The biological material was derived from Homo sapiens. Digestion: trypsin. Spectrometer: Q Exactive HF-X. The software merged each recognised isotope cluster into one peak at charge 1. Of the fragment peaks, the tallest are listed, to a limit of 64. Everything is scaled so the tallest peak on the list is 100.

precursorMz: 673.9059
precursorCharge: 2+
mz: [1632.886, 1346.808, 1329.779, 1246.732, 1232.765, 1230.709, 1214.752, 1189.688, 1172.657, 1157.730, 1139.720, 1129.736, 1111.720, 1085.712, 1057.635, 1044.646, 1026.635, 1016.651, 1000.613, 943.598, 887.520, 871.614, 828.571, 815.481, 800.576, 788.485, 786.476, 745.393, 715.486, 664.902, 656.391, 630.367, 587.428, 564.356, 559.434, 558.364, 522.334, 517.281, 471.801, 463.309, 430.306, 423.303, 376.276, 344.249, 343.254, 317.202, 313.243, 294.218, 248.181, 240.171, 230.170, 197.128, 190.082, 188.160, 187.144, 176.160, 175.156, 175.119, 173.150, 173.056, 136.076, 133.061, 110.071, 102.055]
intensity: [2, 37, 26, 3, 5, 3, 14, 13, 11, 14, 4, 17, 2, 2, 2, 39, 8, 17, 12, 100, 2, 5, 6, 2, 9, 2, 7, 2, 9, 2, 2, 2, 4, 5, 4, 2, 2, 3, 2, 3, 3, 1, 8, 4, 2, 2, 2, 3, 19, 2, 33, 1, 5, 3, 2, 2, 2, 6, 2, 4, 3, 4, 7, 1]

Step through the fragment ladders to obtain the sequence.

At charge 2+, a precursor m/z of 673.9059 gives a neutral mass of 1345.797 Da.

The b-ion series, read from the N-terminus, with a start of 1.007 (one proton):
b1 587.428: +586.421 = K(+229.16) with the terminal +229.16
b2 715.486: +128.058 = Q
b3 828.571: +113.085 = L/I
b4 943.598: +115.027 = D
b5 1044.646: +101.048 = T
b6 1157.730: +113.084 = L/I
b7 1214.752: +57.022 = G
From the last b ion to the whole peptide (MH+, less water): 114.04 = N

(+229.16)-K(+229.16)QLDTLGN matches; calculated mass 1345.797 Da. The masses do not tell L from I, so that choice is not read from the ladders.

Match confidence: secure
Peaks accounted for:
133.06	y1
173.06	y2-NH3
190.08	y2
230.17	cleaved tag
559.43	a1
587.43	b1
664.90	p-H2O++
715.49	b2
800.58	a3
828.57	b3
943.60	b4
1016.65	a5
1026.64	b5-H2O
1044.65	b5
1129.74	a6
1139.72	b6-H2O
1157.73	b6
1214.75	b7
1346.81	p